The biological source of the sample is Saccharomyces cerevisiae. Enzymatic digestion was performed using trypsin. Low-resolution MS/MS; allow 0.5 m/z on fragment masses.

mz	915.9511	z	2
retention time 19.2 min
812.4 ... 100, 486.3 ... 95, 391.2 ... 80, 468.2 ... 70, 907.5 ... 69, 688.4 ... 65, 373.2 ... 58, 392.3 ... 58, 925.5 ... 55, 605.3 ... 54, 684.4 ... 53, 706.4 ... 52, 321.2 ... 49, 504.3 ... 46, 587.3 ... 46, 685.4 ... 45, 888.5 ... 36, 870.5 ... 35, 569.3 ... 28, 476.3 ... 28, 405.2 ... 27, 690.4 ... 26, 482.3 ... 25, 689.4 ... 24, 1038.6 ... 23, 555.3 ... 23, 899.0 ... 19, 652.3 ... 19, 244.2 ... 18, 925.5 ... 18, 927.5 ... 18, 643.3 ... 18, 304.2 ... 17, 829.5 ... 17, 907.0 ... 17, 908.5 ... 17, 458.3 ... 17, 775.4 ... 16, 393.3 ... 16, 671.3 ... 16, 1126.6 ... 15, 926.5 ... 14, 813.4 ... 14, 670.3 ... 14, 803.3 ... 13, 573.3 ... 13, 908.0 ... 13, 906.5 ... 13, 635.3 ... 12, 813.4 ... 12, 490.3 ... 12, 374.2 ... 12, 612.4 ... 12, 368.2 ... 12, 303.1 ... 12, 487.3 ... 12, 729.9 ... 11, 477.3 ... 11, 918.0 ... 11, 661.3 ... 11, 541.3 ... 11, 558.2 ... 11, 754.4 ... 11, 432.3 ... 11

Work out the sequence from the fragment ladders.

Taking the precursor at m/z 915.9511 with its charge of 2+, we get a neutral mass of 1829.888 Da.

With water plus a proton (19.018) as the starting point, the y ladder from the C-terminus reads:
y? 321.2: +302.2 = a gap of unknown composition
y? 392.3: +71.1 = A
y? 555.3: +163.0 = Y
y? 684.4: +129.1 = E
y? 812.4: +128.0 = K/Q
y? 925.5: +113.1 = L/I
y? 1038.6: +113.1 = L/I
Gap between the last y ion and the whole peptide (MH+): 792.3 = a gap of unknown composition

With a proton (1.007) as the starting point, the b ladder from the N-terminus reads:
b? 304.2: +303.2 = perhaps F + R, or M(+15.99) + R (order unknown)
b? 391.2: +87.0 = S
b? 504.3: +113.1 = L/I
b? 605.3: +101.0 = T
b? 706.4: +101.1 = T
b? 906.5: +200.1 = perhaps A + E, or L/I + S, or T + V (order unknown)

The complement of y 1038.6 lies 86.9 from b 706.4: S

These steps get as far as {303.2}SLTTSLL(K/Q)EYA{302.2}, leaving the gaps open. Read L as L or I.

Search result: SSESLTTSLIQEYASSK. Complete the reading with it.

303.2 Da is SSE, whose residues add up to 303.107.
302.2 Da is SSK, whose residues add up to 302.159.
Whole peptide: calculated 1829.889 Da, measured 1829.888.

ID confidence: 99%
Fragment assignments: b3 at 304.2 | y3 at 321.2 | b4-H2O at 373.2 | b4-H2O M+1 at 374.2 | b4 at 391.2 | y4 at 392.3 | y4 M+1 at 393.3 | a5 at 476.3 | b5-H2O at 486.3 | b5-H2O M+1 at 487.3 | b5 at 504.3 | y5 at 555.3 | b6-H2O at 587.3 | b6 at 605.3 | y6 at 684.4 | b7-H2O at 688.4 | b7-H2O M+1 at 689.4 | b7 at 706.4 | b8-H2O at 775.4 | y7 at 812.4 | y7 M+1 at 813.4 | b9-H2O at 888.5 | b9 at 906.5 | precursor-H2O++ at 907.0 | y8 at 925.5 | y8 M+1 at 926.5 | y9 at 1038.6